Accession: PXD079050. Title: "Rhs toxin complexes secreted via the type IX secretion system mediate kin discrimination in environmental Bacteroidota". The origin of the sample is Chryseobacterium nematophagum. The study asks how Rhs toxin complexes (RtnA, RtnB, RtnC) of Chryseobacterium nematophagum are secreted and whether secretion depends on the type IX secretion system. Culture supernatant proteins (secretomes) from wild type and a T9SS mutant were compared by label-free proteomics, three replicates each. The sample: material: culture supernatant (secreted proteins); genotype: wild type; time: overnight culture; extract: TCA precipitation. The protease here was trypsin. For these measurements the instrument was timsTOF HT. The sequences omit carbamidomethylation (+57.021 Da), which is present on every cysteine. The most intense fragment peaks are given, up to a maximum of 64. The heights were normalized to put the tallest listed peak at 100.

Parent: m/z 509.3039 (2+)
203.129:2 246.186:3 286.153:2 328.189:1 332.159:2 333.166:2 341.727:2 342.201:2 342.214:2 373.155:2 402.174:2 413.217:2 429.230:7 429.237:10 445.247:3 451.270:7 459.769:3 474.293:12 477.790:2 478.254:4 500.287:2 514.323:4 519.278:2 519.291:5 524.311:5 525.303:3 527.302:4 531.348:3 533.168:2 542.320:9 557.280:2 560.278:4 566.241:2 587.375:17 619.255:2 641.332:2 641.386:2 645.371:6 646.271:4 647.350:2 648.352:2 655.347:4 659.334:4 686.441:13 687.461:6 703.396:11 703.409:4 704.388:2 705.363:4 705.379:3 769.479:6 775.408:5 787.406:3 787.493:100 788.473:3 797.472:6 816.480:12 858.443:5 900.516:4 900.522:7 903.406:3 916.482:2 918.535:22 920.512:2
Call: VMTVLDIVK [very strong, 99%]
Modifications: none | Formula: C46H84N10O13S | Calculated mass: 1016.5940 Da | Precursor error: -0.7 ppm | Share of listed intensity explained: 53% | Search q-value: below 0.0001 | Neutral mass: 1016.593 Da | Residues the ladder does not order: V8-K9
Peak annotations:
203.129 2 ?
246.186 3 y2
286.153 2 ?
328.189 1 int. VLD
332.159 2 b3
333.166 2 ?
341.727 2 ?
342.201 2 int. LDI
342.214 2 ?
373.155 2 ?
402.174 2 ?
413.217 2 b4-H2O
429.230 7 int. TVLD
429.237 10 ?
445.247 3 int. MTVL
451.270 7 ?
459.769 3 y8(2+)
474.293 12 y4
477.790 2 ?
478.254 4 ?
500.287 2 ?
514.323 4 ?
519.278 2 ?
519.291 5 ?
524.311 5 ?
525.303 3 ?
527.302 4 ?
531.348 3 ?
533.168 2 ?
542.320 9 ?
557.280 2 ?
560.278 4 ?
566.241 2 ?
587.375 17 y5
619.255 2 ?
641.332 2 b6-H2O
641.386 2 ?
645.371 6 ?
646.271 4 ?
647.350 2 ?
648.352 2 ?
655.347 4 ?
659.334 4 b6
686.441 13 y6
687.461 6 ?
703.396 11 ?
703.409 4 ?
704.388 2 ?
705.363 4 ?
705.379 3 ?
769.479 6 y7-H2O
775.408 5 ?
787.406 3 ?
787.493 100 y7
788.473 3 ?
797.472 6 ?
816.480 12 ?
858.443 5 ?
900.516 4 ?
900.522 7 y8-H2O
903.406 3 ?
916.482 2 ?
918.535 22 y8
920.512 2 ?